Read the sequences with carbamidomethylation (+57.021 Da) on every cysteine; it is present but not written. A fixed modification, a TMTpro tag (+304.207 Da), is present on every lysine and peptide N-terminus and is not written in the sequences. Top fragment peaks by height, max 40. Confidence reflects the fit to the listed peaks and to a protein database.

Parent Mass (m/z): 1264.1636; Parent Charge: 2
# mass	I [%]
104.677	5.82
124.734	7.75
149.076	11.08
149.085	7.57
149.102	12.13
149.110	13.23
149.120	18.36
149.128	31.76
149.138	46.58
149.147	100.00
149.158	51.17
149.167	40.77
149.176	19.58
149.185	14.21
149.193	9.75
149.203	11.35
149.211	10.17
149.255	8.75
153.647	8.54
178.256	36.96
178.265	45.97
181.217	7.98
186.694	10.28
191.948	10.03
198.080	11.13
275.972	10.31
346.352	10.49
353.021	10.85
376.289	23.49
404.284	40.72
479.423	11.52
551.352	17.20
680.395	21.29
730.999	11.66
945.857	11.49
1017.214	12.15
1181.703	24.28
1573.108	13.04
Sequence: VFESTCSSGSPGSNQALLLLR (60%)
Neutral mass: 2526.313 Da
Identified fragments: b1 at 404.284; y11 at 1181.703; a1 at 376.289; b3 at 680.395; b2 at 551.352

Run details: The sample originates from Mus musculus. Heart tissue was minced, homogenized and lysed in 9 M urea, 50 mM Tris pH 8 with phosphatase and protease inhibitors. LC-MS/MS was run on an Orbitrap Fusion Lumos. Conditions of this sample: material: heart. The proteins underwent trypsin digestion. Instrument = Orbitrap Fusion Lumos; fragmentation = HCD.